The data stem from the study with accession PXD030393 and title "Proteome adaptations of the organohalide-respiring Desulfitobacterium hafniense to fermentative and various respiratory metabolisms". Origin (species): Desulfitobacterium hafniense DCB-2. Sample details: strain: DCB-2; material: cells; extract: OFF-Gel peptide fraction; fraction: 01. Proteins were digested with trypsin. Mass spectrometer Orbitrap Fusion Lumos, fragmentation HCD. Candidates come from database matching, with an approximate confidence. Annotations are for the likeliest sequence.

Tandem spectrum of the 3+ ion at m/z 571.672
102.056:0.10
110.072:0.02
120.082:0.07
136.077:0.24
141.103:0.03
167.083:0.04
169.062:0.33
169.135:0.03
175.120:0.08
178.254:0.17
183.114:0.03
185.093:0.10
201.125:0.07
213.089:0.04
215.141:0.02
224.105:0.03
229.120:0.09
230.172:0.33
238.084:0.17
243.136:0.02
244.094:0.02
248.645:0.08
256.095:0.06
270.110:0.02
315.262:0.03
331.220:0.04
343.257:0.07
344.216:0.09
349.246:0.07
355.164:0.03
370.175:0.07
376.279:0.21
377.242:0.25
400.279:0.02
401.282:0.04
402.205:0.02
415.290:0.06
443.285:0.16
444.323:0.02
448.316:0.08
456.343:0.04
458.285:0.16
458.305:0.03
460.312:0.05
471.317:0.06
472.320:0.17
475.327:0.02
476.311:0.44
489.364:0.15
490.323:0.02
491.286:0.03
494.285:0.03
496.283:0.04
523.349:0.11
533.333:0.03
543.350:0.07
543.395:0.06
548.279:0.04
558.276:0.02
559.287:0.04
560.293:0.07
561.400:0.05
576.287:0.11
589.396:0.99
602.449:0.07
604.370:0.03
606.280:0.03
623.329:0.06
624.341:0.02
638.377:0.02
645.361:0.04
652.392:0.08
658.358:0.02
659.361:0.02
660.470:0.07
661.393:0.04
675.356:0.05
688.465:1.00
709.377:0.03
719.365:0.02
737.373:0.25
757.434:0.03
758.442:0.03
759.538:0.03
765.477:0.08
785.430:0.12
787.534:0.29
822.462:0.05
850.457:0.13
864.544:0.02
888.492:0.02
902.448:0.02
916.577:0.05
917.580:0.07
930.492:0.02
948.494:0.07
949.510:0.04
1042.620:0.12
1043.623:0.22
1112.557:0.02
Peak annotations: {"y1": 376.28, "y2": 489.36, "y3": 602.45, "b1": 343.26, "b2": 458.29, "b5": 785.43, "b6": 948.49, "b4-H2O": 638.38, "b6-H2O": 930.49, "a1": 315.26, "a5": 757.43, "imm. E": 102.06, "imm. Y": 136.08, "tag ion": 230.17}
ID: [TMT6plex]-LDPTEYYLLK[TMT6plex] - 90%
Chemical formula: C76[13C]8H131N13[15N]2O22; Calculated mass: 1711.9802 Da; Matched intensity: 17%; Cleavages seen: 7 of 9; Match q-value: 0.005; Species: Desulfitobacterium hafniense; Precursor neutral mass: 1711.994 Da